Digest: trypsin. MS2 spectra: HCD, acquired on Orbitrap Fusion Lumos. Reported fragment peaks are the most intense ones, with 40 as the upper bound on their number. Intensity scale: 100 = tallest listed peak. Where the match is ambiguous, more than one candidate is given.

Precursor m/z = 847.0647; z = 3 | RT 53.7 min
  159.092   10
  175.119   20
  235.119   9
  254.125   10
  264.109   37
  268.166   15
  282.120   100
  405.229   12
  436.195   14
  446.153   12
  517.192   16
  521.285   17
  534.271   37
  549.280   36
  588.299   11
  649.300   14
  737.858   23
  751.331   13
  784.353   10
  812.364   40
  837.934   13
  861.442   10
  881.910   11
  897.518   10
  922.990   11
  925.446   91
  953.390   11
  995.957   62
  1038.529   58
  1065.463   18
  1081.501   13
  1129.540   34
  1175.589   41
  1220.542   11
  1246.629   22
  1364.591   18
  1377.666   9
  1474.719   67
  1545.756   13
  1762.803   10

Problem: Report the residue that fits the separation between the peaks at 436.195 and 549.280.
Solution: A difference of 113.085 is observed; it matches leucine or isoleucine (L/I), residue mass 113.084.

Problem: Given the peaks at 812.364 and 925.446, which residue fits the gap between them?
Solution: Difference 113.082, in line with leucine or isoleucine (L/I) (residue mass 113.084).

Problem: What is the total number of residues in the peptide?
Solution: 23 residues long.

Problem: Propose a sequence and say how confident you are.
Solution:
1. SGHPGLPMGC[Carbamidomethyl]APMAHILYDEVMR: 0.99

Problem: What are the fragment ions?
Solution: 175.119 y1, 235.119 HP internal, 254.125 a3, 264.109 b3-H2O, 268.166 PGL internal, 282.120 b3, 405.229 y3, 436.195 b5, 446.153 PMGC[Carbamidomethyl] internal, 517.192 PMGC[Carbamidomethyl]A internal, 521.285 a6, 534.271 y4, 549.280 b6, 588.299 y9++, 649.300 y5, 737.858 y12++, 751.331 b15++, 812.364 y6, 881.910 y15++, 925.446 y7, 995.957 y17++, 1038.529 y8, 1065.463 b11, 1129.540 y20++, 1175.589 y9, 1246.629 y10, 1364.591 b14, 1377.666 y11, 1474.719 y12, 1545.756 y13, 1762.803 y15

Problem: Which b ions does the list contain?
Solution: b3, b5, b6, b11, b14 and b15.

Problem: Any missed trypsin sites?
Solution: Missed cleavages: none.